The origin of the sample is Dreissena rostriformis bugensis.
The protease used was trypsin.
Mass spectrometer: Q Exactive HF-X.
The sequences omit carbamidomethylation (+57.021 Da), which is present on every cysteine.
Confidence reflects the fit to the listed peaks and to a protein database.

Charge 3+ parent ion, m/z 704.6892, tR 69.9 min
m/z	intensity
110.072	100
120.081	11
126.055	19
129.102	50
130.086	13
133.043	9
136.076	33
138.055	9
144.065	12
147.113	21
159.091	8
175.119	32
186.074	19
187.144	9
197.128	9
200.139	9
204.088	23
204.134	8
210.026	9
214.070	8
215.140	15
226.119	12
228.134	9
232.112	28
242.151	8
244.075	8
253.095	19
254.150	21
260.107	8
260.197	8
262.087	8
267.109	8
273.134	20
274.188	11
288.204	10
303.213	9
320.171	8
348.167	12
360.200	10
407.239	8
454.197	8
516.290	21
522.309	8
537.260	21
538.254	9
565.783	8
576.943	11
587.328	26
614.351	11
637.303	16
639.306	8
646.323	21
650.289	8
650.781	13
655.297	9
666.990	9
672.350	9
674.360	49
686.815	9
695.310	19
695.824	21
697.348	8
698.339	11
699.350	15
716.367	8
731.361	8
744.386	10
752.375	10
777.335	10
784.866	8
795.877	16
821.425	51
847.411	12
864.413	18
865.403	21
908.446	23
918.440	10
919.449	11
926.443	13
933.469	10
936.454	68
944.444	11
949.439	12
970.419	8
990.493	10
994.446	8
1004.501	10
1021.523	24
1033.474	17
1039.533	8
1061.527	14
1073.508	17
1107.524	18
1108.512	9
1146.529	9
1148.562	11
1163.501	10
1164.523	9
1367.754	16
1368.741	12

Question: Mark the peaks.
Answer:
ion	m/z
immonium H	110.072
immonium F	120.081
y1	175.119
a2	187.144
b2-18	197.128
b2	215.140
AGV internal	228.134
HD internal	253.095
b3-18	254.150
HE internal	267.109
y3	360.200
y5	516.290
b5	522.309
y10(2+)	537.260
y6	587.328
b12-18(2+)	637.303
b12(2+)	646.323
y19(3+)	666.990
y7	674.360
y14(2+)	731.361
y15(2+)	795.877
y8	821.425
y16(2+)	864.413
b9-18	908.446
y9-18	918.440
y9-18 M+1	919.449
b9	926.443
y9	936.454
b10-18	1021.523
b10	1039.533
y10	1073.508

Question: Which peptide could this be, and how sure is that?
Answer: LTGLHETSSIHDFSAGVANR (prob. 0.99)